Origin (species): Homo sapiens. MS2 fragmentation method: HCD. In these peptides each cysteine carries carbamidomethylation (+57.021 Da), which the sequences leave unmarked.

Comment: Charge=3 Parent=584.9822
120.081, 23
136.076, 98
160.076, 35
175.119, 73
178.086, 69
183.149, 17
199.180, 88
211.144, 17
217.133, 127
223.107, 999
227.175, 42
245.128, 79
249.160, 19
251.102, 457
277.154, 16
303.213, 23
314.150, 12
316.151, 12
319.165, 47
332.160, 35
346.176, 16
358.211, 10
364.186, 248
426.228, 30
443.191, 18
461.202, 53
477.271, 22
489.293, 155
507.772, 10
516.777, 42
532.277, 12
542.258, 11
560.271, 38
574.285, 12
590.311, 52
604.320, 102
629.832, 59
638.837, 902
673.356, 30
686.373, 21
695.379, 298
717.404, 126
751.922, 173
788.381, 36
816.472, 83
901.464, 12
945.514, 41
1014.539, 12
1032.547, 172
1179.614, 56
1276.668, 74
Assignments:
ion	m/z
a2	223.11
y10^2	638.84
b2	251.10
y11^2	695.38
b3	364.19
y12^2	751.92
y8	1032.55
y3	489.29
int. PF-CO	217.13
y5	717.40
y4	604.32
imm. Y	136.08
int. IL-CO	199.18
y6	816.47
int. PF	245.13
y10	1276.67
y1	175.12
y10-H2O^2	629.83
y9	1179.61
int. PFSE	461.20
y9^2	590.31
y8^2	516.78
int. IL	227.18
y7	945.51
int. PFSEV	560.27
int. PFS	332.16
int. PFSEVL	673.36
y2	303.21
imm. F	120.08
b4	477.27
y11-H2O^2	686.37
int. YI-CO	249.16
int. LP-CO	183.15
int. LP	211.14
b3-H2O	346.18
int. YI	277.15
int. PFS-H2O	314.15
y8-H2O	1014.54
int. SEV	316.15
y8-H2O^2	507.77
int. LPF	358.21
Candidate: SYILPFSEVLDWKR - firm, 99%
PTMs: none
Formula: C84H125N19O22
Monoisotopic mass: 1751.9247 Da
Precursor mass error: +0.1 ppm
Share of listed intensity explained: 95%
Bonds covered: 12 of 13
Source protein: Exostosin-2 (EXT2, Q93063)
Observed mass: 1751.925 Da
Residues whose order the peaks leave open: S1-Y2